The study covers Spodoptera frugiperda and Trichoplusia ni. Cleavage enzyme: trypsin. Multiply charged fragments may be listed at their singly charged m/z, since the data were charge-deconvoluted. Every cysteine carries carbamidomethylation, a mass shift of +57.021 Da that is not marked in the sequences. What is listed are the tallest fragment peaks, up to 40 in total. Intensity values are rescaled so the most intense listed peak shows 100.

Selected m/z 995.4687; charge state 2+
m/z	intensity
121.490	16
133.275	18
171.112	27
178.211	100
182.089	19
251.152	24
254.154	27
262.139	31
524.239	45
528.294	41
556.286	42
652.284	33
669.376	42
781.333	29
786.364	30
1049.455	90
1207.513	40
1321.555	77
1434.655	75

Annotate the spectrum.
262.14 = y2 +DK, 524.24 = y4 +FD, 652.28 = y5 +Q, 781.33 = y6 +E, 1049.46 = y9 +GPN, 1207.51 = y11 +SA, 1321.56 = y12 +N, 1434.66 = y13 +L, 786.36 = y14++ +H, 171.11 = b2 +AV, 556.29 = b5 +TFH, 669.38 = b6 +L, 254.15 = b3-H2O, 528.29 = a5, 251.15 = internal HL

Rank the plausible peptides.
AVTFHLNSAGPNEQFDDK
Estimated confidence: very high, 99%
Also possible: none

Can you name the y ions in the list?
y2, y4, y5, y6, y9, y11, y12, y13 and y14.

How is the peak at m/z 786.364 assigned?
For m/z 786.364, the assignment is y14++: the last 14 residues (HLNSAGPNEQFDDK), charge 2+.

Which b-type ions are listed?
b2, b5 and b6.

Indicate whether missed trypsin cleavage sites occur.
No.